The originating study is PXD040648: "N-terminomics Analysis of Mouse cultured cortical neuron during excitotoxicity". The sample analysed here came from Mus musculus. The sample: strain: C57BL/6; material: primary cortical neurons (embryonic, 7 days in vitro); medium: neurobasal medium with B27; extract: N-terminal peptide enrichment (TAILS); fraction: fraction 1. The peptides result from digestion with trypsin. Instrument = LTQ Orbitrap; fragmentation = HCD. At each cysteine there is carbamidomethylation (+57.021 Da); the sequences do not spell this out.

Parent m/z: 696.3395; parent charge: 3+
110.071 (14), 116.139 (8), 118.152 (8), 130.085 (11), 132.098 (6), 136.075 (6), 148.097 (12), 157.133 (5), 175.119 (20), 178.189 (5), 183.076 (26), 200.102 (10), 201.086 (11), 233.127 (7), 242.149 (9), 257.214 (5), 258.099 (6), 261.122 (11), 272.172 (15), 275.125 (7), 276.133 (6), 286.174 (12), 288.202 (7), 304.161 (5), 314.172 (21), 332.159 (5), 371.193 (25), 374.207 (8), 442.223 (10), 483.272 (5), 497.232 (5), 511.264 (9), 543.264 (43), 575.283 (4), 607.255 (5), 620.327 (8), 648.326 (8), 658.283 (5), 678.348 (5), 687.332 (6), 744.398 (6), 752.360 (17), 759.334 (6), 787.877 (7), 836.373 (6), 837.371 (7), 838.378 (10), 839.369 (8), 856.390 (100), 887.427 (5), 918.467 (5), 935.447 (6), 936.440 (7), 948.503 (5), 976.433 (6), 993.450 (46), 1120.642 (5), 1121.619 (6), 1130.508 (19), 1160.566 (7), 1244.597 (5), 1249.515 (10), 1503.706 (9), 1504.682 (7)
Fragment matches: Imm-H 110.07, Imm-Y 136.08, y1 175.12, b2-18 183.08, int. GAA 200.10, b2 201.09, int. PY-28 233.13, int. ALG 242.15, int. PY 261.12, int. HH 275.13, a3 286.17, b3 314.17, int. APY 332.16, b4 371.19, int. PYL 374.21, y9^2+ 497.23, int. PYLH 511.26, y5 543.26, int. PYLHH 648.33, y6 658.28, y13^2+ 752.36, y7 759.33, y14^2+ 787.88, y8-18 838.38, y8-17 839.37, y8 856.39, y17^2+ 887.43, y18-17^2+ 935.45, y9-17 976.43, y9 993.45, y10 1130.51, y13 1503.71
Best candidate: (+42.01)-SALGAAAPYLHHPTDSHSGR 0.99
Modified residues: acetylation on the N-terminus | Elemental formula: C90H135N29O29 | Mass error: -0.7 ppm | Intensity explained: 70% | From protein: COMM domain-containing protein 5 (Commd5, A0A0R4J0U7) | Position in protein: 2-21